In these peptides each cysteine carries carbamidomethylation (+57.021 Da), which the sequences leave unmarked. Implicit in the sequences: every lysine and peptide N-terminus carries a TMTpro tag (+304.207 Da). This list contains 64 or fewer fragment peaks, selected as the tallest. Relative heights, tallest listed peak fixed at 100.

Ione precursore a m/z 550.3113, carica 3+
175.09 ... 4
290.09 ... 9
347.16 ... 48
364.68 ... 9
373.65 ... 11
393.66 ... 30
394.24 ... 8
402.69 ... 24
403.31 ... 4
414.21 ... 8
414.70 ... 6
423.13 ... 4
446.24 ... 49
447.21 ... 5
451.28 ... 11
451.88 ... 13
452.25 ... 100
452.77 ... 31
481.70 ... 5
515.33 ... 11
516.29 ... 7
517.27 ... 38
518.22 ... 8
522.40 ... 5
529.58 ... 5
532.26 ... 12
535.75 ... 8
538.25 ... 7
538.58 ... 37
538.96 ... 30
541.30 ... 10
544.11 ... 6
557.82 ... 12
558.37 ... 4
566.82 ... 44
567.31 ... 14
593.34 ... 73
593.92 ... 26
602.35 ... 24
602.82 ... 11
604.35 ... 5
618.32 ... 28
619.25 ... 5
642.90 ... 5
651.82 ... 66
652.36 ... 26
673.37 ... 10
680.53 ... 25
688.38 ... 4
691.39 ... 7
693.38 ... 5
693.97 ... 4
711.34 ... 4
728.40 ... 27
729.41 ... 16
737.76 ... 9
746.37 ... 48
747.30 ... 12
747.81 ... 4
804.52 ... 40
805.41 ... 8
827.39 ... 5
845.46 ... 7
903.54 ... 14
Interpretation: EGLSLVQTAVGDR (near certain, 99%)
Modifications: only the fixed ones
Calculated monoisotopic mass: 1647.9116 Da
Mass error: +0.3 ppm
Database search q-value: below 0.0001
Protein: Phosphoglucosamine mutase (glmM, A0A291QEC1)
Organism: Streptomyces formicae
Observed mass: 1647.912 Da
Marked peaks: 175.09 y1; 290.09 y2; 347.16 y3; 364.68 y7-H2O++; 373.65 y7++; 414.21 y8-H2O++; 423.13 y8++; 446.24 y4; 447.21 y4 isotope; 452.25 b6++; 517.27 y5; 518.22 y5 isotope; 557.82 b8-H2O++; 566.82 b8++; 593.34 b9-H2O++; 602.35 b9++; 604.35 b3; 618.32 y6; 619.25 y6 isotope; 642.90 b10-H2O++; 651.82 b10++; 673.37 b4-H2O; 680.53 b11++; 691.39 b4; 728.40 y7-H2O; 729.41 y7-H2O isotope; 737.76 b12++; 746.37 y7; 747.30 y7 isotope; 804.52 b5; 805.41 b5 isotope; 827.39 y8-H2O; 845.46 y8; 903.54 b6

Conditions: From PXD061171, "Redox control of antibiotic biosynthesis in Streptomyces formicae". The sample material stems from Streptomyces formicae. Sample conditions: material: whole-cell biomass; medium: SFM agar; time: 5 days growth. Peptides were produced with trypsin as the protease. Instrument and fragmentation method: Orbitrap Eclipse, CID. MS2 resolution: low (0.5 m/z tolerance).